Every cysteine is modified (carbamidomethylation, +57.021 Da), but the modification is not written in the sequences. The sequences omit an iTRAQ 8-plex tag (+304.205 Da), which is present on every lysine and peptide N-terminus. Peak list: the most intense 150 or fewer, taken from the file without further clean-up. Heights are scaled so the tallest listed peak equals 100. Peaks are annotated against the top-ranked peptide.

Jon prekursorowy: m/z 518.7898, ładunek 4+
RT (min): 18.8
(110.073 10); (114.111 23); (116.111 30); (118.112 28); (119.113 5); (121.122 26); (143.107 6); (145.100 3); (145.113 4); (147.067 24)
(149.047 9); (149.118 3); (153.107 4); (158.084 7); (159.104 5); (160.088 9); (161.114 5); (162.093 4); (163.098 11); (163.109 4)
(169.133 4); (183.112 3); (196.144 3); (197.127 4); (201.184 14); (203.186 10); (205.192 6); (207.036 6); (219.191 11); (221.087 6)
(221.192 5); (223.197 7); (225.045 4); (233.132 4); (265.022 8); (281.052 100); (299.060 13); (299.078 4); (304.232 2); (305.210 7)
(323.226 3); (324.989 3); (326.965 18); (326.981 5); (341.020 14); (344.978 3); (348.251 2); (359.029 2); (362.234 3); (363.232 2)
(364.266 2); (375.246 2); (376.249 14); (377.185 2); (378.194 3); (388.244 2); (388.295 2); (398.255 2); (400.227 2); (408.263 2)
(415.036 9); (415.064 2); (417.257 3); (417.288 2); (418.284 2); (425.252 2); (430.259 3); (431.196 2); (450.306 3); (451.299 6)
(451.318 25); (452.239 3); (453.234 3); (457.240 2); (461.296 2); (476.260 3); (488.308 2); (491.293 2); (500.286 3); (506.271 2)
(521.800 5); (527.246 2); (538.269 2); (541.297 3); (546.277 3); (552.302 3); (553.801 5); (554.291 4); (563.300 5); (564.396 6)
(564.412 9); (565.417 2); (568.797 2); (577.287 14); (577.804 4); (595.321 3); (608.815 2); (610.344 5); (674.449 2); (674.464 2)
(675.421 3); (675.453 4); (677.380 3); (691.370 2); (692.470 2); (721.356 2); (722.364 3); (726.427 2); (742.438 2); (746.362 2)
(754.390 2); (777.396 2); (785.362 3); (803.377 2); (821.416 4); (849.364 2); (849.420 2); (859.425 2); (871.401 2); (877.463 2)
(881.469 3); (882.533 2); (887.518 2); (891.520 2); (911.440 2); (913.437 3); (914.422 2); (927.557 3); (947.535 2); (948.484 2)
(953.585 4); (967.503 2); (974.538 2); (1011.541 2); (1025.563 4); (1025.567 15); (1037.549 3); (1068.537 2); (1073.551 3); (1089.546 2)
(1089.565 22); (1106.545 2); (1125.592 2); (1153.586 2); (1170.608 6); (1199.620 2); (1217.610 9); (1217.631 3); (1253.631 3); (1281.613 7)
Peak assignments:
m/z 116.111: reporter ion
m/z 118.112: reporter ion
m/z 121.122: reporter ion
m/z 451.318: y1
m/z 114.111: reporter ion
m/z 1089.565: b7-CH4SO
m/z 577.287: b7++
m/z 1281.613: b8
m/z 305.210: intact tag
m/z 564.396: y2
m/z 119.113: reporter ion
m/z 1217.631: b8-CH4SO
m/z 675.421: y3-NH3
m/z 378.194: b3++
m/z 452.239: b1
m/z 476.260: b5++
m/z 1253.631: a8
m/z 974.538: b6-CH4SO
m/z 674.449: y3-H2O
m/z 692.470: y3
m/z 1153.586: b7
m/z 746.362: b10-NH3++
Possible sequences:
#1 M(ox)M(ox)RPVSDQVQIK | 90%
Modifications: oxidation on M1 and oxidation on M2; Chemical formula: C74[13C]14H154N24[15N]2O26S2; Intensity explained: 26%; Cleavages seen: 8 of 11; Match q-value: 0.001; Species: Felis catus; Observed mass: 2071.130 Da; Stretches of unproven order: M2-R3, P4-V5, S6-D7

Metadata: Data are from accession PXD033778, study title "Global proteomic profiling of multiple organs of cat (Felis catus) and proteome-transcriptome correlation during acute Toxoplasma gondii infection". Source organism: Felis catus. Sample details: time: 7 days post-infection. Protease used: trypsin. Instrument | TripleTOF 5600.